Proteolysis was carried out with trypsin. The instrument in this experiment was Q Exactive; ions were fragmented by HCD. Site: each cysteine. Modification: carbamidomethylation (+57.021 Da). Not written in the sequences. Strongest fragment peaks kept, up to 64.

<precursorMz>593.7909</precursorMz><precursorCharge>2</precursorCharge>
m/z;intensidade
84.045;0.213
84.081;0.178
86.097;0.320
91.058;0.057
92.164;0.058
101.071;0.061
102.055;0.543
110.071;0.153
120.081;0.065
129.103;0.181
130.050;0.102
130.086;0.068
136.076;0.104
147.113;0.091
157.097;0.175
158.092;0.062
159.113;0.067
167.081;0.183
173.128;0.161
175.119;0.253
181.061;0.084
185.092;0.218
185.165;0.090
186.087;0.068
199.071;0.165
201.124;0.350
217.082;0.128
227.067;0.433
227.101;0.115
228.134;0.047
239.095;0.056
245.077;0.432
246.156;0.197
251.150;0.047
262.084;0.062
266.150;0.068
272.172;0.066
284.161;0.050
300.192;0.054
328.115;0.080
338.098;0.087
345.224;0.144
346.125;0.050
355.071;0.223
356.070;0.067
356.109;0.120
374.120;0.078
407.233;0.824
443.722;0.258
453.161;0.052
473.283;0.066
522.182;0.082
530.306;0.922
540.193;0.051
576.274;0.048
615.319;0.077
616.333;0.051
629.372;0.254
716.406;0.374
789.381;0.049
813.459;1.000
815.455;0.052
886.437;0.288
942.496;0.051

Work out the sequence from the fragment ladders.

Given a precursor m/z of 593.7909 and a charge of 2+, the neutral mass equals 1185.567 Da.

y series read C-terminus first; origin at water plus a proton (19.018):
y1 175.119: +156.101 = R
y2 246.156: +71.037 = A
y3 345.224: +99.068 = V
y4 473.283: +128.059 = Q
y5 530.306: +57.023 = G
y6 629.372: +99.066 = V
y7 716.406: +87.034 = S
y8 813.459: +97.053 = P
y9 942.496: +129.037 = E
Beyond the last y ion, up to the whole peptide (MH+): 244.08 = tentatively D + E, or M(+15.99) + P, order unknown

b series from the N-terminal end, starting value H+ (1.007):
b2 245.077: +244.070 = tentatively D + E, or M(+15.99) + P, order unknown
b3 374.120: +129.043 = E

These steps get as far as {244.070}EPSVGQVAR, leaving the gaps open.

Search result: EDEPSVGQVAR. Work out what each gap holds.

The gap of 244.070 is ED, calculated 244.070.
Whole peptide: calculated 1185.563 Da, measured 1185.567.

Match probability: 0.99
Peak assignments: {"813.459": "y8", "530.306": "y5", "407.233": "y8 2+", "102.055": "a1", "227.067": "b2-H2O", "245.077": "b2", "716.406": "y7", "629.372": "y6", "175.119": "y1", "185.092": "internal PS", "84.045": "imm E-H2O", "246.156": "y2", "167.081": "internal PS-H2O", "129.103": "internal VG-CO", "157.097": "internal VG", "345.224": "y3", "217.082": "a2", "356.109": "b3-H2O", "227.101": "internal EP", "374.120": "b3", "186.087": "internal GQ", "266.150": "internal PSV-H2O", "473.283": "y4", "158.092": "y1-NH3", "101.071": "imm Q", "453.161": "b4-H2O", "942.496": "y9", "540.193": "b5-H2O", "346.125": "a3", "284.161": "internal PSV", "228.134": "internal QV"}